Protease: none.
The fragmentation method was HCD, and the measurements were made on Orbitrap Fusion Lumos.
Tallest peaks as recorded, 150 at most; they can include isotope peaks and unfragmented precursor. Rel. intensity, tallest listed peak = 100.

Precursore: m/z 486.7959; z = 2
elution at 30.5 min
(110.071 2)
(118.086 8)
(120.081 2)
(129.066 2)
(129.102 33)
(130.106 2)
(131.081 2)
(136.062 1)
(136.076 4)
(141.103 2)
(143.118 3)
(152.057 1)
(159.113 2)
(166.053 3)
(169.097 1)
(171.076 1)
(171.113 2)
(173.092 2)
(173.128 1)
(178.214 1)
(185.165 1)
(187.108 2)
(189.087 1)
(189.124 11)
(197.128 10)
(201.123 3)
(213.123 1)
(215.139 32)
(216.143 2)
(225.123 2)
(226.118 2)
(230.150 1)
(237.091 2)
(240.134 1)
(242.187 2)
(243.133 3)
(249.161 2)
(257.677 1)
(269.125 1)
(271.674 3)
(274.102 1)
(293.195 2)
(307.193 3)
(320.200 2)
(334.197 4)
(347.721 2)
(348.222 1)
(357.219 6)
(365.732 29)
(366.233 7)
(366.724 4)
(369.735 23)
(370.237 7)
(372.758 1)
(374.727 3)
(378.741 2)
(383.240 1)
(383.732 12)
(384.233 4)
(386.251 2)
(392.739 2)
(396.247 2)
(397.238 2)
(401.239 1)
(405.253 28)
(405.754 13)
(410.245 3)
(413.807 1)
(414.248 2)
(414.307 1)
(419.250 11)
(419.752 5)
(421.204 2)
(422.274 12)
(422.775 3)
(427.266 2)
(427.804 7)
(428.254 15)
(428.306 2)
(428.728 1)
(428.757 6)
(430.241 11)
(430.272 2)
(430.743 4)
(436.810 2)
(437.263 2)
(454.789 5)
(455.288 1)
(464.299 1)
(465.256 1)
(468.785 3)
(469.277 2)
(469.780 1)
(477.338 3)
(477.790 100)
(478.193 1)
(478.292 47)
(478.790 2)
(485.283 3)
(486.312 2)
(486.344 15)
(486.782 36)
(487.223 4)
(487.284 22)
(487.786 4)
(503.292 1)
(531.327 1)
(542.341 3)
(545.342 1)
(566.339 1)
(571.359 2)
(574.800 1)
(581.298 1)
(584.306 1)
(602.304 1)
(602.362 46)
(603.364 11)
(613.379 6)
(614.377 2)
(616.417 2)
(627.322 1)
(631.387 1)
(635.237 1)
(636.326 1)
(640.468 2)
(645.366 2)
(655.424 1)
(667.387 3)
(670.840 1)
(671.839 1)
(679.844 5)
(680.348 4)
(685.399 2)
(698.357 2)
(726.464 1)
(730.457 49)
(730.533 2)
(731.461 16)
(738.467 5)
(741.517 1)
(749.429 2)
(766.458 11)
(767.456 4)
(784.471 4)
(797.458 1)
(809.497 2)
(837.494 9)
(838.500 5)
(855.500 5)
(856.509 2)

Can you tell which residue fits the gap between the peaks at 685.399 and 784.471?
Peak-to-peak difference 99.072; matches valine (V), residue mass 99.068.

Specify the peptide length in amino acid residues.
9 residues long.

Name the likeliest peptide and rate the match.
EIKGRTVAV (99%)

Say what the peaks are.
m/z 477.790: prec-H2O++
m/z 730.457: y7
m/z 478.292: prec-H2O++ iso1
m/z 602.362: y6
m/z 215.139: a2
m/z 365.732: y7++
m/z 731.461: y7 iso1
m/z 428.254: b4
m/z 422.274: y8++
m/z 383.732: b7-H2O++
m/z 189.124: y2
m/z 419.250: b8-H2O++
m/z 766.458: b7-H2O
m/z 603.364: y6 iso1
m/z 837.494: b8-H2O
m/z 118.086: y1
m/z 366.233: y7++ iso1
m/z 357.219: y7-NH3++
m/z 855.500: b8
m/z 838.500: b8-H2O iso1
m/z 419.752: b8-H2O++ iso1
m/z 767.456: b7-H2O iso1
m/z 784.471: b7
m/z 334.197: b6-H2O++
m/z 384.233: b7-H2O++ iso1
m/z 422.775: y8++ iso1
m/z 667.387: b6-H2O
m/z 243.133: b2
m/z 201.123: int(TV)
m/z 171.113: y2-H2O
m/z 856.509: b8 iso1
m/z 225.123: b2-H2O
m/z 392.739: b7++
m/z 685.399: b6
m/z 242.187: int(IK)
m/z 216.143: a2 iso1
m/z 478.790: prec-H2O++ iso2
m/z 414.248: int(GRTV)
m/z 173.128: int(TV-CO)
m/z 566.339: b5-H2O
m/z 545.342: y5

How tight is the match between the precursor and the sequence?
Theoretical m/z 486.7955; mass error +0.9 ppm.